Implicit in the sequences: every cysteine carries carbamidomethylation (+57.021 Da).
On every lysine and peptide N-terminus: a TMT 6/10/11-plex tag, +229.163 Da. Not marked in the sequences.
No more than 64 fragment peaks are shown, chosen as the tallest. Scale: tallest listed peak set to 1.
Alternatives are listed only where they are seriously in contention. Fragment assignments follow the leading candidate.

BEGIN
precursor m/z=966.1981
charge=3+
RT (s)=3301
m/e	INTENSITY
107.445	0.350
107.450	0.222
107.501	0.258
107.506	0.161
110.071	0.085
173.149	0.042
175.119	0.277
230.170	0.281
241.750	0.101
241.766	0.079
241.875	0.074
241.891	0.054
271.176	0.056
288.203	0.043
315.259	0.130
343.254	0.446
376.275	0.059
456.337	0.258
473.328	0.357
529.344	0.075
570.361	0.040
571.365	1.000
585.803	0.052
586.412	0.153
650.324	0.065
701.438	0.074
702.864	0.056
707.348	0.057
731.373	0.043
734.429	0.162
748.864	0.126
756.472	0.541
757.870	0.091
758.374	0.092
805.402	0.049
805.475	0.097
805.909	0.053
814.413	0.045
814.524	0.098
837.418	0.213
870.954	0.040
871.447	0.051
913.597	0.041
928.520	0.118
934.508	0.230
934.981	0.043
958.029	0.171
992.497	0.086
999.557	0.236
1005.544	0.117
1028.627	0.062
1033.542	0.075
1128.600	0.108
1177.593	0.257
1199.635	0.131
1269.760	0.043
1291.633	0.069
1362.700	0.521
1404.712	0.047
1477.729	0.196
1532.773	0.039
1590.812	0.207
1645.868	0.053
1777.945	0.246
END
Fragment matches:
m/z 376.275: y1 +K
m/z 473.328: y2 +P
m/z 586.412: y3 +L
m/z 701.438: y4 +D
m/z 814.524: y5 +I
m/z 913.597: y6 +V
m/z 1028.627: y7 +D
m/z 1269.760: y9 +LQ
m/z 837.418: b5
m/z 1033.542: b7 +PV
m/z 585.803: b8^2 +H
m/z 650.324: b9^2 +E
m/z 707.348: b10^2 +N
m/z 757.870: b11^2 +T
m/z 814.413: b12^2 +I
m/z 870.954: b13^2 +L
m/z 934.981: b14^2 +Q
m/z 992.497: b15^2 +D
m/z 748.864: b11-18^2
m/z 805.402: b12-18^2
m/z 1005.544: a7
m/z 110.071: immonium H
m/z 230.170: cleaved tag
m/z 758.374: b11^2 13C
m/z 805.909: b12-18^2 13C
Candidates, best first:
- EYSIDPVHENTILQDVIDLPK (confidence 0.99)
Modified residues: only the fixed ones; Chemical formula: C125[13C]8H212N28[15N]2O41; Theoretical neutral mass: 2895.5635 Da; Error: +3.1 ppm; Backbone bonds with an ion: 15 of 20; Protein match: TolC family protein (DQK91_01455, A0A6P1ZLE0); Protein positions: 40-60; Precursor neutral mass: 2895.572 Da; Residues whose order the peaks leave open: E1-D5, P6-V7

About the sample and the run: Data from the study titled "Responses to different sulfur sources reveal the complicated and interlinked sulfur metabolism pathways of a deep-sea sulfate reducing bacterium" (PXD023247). Species sampled: Oceanidesulfovibrio marinus. Sample conditions: run type: fraction series; strain: CS1; material: cells. The digest was prepared with trypsin. Fragmentation by HCD; spectra measured on Q Exactive Plus.